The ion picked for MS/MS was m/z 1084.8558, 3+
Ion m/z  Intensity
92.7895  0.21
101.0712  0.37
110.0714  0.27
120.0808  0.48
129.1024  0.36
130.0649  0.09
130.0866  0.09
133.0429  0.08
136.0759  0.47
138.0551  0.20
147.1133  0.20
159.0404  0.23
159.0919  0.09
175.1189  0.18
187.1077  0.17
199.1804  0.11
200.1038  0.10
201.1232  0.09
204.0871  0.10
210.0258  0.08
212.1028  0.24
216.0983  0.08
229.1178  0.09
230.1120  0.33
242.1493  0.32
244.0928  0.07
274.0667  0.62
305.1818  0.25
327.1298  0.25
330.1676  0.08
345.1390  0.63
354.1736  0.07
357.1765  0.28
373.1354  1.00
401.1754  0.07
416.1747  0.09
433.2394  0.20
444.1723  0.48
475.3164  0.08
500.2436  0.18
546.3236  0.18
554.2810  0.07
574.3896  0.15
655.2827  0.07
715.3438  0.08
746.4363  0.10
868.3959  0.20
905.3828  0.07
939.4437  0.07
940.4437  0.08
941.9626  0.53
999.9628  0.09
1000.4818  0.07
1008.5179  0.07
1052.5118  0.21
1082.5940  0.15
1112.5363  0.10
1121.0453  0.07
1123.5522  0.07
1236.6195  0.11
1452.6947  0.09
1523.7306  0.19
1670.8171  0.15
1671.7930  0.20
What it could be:
1) [Carbamyl]-DDVAQTDLLQIDPNFGSKEDFDSLLQSAK (0.90)
Mods: carbamylation on the N-terminus
Calculated mass: 3251.5470 Da
Intensity explained: 62%
Source protein: Amino acid transporter heavy chain SLC3A2 (SLC3A2, P08195)
Protein's organism: Homo sapiens
Residues the ladder does not order: Q5-D12, P13-E19, D20-D22, S23-L24, S27-A28
Fragment assignments: {"373.1354": "b3", "345.1390": "a3", "274.0667": "b2", "941.9626": "y17++", "444.1723": "b4", "120.0808": "immonium F", "101.0712": "immonium Q", "129.1024": "y1-H2O", "230.1120": "QT internal", "242.1493": "LQ internal", "357.1765": "QID internal", "327.1298": "DPN internal", "305.1818": "y3", "212.1028": "PN internal", "159.0404": "b1", "433.2394": "y4", "147.1133": "y1", "546.3236": "y5", "200.1038": "AQ internal", "746.4363": "y7", "130.0866": "y1-NH3", "229.1178": "DL internal", "416.1747": "a4", "201.1232": "y2-NH3", "330.1676": "TDL internal", "216.0983": "QS internal", "1123.5522": "y10"}

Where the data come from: Material from Homo sapiens was analysed. The sample: material: exosomes. The digesting enzyme was trypsin. Fragmentation by HCD.